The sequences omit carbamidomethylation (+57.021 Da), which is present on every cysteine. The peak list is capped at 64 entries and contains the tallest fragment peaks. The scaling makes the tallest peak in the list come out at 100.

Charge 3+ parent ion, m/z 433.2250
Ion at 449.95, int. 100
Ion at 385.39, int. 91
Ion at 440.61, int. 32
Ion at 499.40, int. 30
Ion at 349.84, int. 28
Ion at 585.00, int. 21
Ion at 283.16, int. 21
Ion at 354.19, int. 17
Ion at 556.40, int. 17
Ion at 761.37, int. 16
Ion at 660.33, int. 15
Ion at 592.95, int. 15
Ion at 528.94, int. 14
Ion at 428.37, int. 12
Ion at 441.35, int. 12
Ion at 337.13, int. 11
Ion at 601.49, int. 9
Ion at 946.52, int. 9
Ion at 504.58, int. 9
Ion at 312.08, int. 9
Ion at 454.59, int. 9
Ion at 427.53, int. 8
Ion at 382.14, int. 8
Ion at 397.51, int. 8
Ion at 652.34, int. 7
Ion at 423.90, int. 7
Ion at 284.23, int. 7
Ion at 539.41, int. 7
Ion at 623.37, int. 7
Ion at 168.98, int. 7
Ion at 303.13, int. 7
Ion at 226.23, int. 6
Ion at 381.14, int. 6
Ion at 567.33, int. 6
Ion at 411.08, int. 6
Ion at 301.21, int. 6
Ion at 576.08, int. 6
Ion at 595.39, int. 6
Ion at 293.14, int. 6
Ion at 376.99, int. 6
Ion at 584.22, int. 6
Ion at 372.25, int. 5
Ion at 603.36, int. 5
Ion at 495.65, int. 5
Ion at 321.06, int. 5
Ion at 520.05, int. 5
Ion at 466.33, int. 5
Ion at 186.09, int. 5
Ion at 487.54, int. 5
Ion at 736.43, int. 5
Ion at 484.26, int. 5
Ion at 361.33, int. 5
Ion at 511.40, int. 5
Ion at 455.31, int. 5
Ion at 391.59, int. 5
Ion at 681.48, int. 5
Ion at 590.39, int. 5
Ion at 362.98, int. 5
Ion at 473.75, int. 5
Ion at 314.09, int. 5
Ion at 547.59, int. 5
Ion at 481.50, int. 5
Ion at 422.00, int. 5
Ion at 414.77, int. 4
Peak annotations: 584.22 (y5); 349.84 (y7(2+) +GG); 385.39 (y8(2+) +A); 449.95 (y9(2+) +E); 499.40 (y10(2+) +V); 556.40 (y11(2+) +N); 585.00 (y12(2+) +G); 301.21 (b3 +EGN); 484.26 (b11(2+)); 283.16 (b3-H2O); 382.14 (b4-H2O); 427.53 (parent-H2O(3+))
Peptide: EGNVEAGGPGVRR [confident, 99%]
Chemical formula: C52H88N20O19
Calculated mass: 1296.6535 Da
Share of listed intensity explained: 46%
Cleavages seen: 8 of 12
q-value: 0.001
Neutral mass: 1296.653 Da

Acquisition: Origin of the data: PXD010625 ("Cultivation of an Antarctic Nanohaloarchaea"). Sample details: run type: fraction series; organism: Candidatus Nanohaloarchaeum antarcticus with Halorubrum lacusprofundi (enrichment co-culture); material: cells (whole cell protein extract); extract: SDS-PAGE gel slice, in-gel trypsin digest; fraction: gel slice below 52 kDa. Enzyme used for proteolysis: trypsin. Measured on Orbitrap Fusion Lumos. MS2 resolution: low (0.5 m/z tolerance).